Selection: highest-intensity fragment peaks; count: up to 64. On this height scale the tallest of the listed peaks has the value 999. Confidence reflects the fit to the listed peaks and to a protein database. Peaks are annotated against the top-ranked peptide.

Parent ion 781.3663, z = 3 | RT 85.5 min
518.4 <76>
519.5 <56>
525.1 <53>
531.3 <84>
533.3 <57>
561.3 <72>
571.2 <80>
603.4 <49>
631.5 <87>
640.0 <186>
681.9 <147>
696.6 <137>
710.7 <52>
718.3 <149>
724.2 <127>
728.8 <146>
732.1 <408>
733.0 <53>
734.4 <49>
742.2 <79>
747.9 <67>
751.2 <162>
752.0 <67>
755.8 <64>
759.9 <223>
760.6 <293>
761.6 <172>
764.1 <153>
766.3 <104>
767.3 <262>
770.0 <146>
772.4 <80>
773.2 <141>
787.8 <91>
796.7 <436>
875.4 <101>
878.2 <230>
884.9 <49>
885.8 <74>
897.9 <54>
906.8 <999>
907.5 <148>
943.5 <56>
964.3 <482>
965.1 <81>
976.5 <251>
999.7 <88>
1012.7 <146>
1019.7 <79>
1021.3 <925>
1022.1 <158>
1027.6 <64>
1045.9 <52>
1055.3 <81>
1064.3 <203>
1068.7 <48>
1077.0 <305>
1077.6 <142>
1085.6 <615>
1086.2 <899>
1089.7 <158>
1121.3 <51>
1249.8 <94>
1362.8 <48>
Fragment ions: 603.4 y4, 718.3 y5 +D, 640.0 y10++, 696.6 y11++ +I, 732.1 y12++ +A, 796.7 y13++ +E, 878.2 y14++ +Y, 906.8 y15++ +G, 964.3 y16++ +D, 1021.3 y17++ +N, 1085.6 y18++ +E, 724.2 y18+++, 1121.3 y19++ +A, 751.2 b7, 1064.3 b10 +EAI, 681.9 b13++ +QLG, 1077.0 b19++, 531.3 b5 or y13+++, 752.0 b7 isotope
Match: TAENDGYEAIQLGFDDKREK[+43.0058]
P(correct): 0.55
Also possible: TAENDGYEAIQLGFDDK[+43.0058]REK, 0.25
Neutral mass: 2341.077 Da

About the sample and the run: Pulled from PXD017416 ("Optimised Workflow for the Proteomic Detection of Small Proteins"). Sample species: Bacillus subtilis subsp. subtilis str. 168. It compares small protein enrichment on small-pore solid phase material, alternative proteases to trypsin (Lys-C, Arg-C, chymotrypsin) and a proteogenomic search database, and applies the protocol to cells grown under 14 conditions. Proteins were cut into peptides with trypsin. The fragments were produced by CID. Fragment masses are of low resolution, good to about 0.5 m/z.